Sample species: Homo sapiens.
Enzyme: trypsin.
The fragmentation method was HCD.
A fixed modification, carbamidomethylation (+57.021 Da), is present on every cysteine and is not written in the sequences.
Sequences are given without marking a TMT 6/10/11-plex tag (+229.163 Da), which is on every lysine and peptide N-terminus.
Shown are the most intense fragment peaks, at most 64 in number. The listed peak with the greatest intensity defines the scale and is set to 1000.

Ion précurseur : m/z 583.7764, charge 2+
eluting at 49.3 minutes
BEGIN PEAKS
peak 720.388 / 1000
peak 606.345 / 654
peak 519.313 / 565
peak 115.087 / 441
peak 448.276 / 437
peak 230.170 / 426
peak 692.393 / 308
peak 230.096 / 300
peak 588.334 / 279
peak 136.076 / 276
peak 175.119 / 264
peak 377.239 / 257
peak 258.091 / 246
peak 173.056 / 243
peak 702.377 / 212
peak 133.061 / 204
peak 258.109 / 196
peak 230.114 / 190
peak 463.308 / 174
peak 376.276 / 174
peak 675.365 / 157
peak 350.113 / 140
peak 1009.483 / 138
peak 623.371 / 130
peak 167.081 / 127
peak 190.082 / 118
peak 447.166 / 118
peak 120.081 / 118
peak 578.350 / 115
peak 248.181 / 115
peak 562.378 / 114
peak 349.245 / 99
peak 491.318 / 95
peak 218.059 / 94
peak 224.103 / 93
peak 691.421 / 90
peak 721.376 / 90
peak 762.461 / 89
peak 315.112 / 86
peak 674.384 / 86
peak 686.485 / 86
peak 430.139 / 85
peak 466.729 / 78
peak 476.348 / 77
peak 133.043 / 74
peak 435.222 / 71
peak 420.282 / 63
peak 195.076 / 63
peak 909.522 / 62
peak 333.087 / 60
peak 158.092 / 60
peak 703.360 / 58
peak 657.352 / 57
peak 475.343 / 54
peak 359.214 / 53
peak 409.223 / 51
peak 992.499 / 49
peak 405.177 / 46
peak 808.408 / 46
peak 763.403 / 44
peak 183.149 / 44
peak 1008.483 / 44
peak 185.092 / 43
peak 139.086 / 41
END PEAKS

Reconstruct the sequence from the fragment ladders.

The precursor appears at m/z 583.7764 with charge 2+; its neutral mass is 1165.538 Da.

y ladder, starting at 19.018 for water plus a proton, read from the C-terminus:
y1 133.061: +114.043 = N
y2 190.082: +57.021 = G
y3 350.113: +160.031 = C(+57.02)
y4 447.166: +97.053 = P
Subtracting the last y ion from MH+: 719.38 = residues not identified by this step

b series from the N-terminal end, starting value H+ (1.007):
b1 377.239: +376.232 = F with the terminal +229.16
b2 448.276: +71.037 = A
b3 519.313: +71.037 = A
b4 606.345: +87.032 = S
b5 720.388: +114.043 = N

Match: FAASNPCGN, calculated mass 1165.539 Da.

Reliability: confident
Peak labels:
  133.061 y1
  190.082 y2
  350.113 y3
  447.166 y4
  377.239 b1
  448.276 b2
  519.313 b3
  606.345 b4
  720.388 b5
  173.056 y2-NH3
  333.087 y3-NH3
  430.139 y4-NH3
  588.334 b4-H2O
  702.377 b5-H2O
  703.360 b5-NH3
  349.245 a1
  420.282 a2
  491.318 a3
  578.350 a4
  692.393 a5
  218.059 internal-CG
  230.096 internal-PC-CO
  230.114 internal-AAS
  258.091 internal-PC
  315.112 internal-PCG
  120.081 imm. F
  133.043 imm. C(cam)
  230.170 intact tag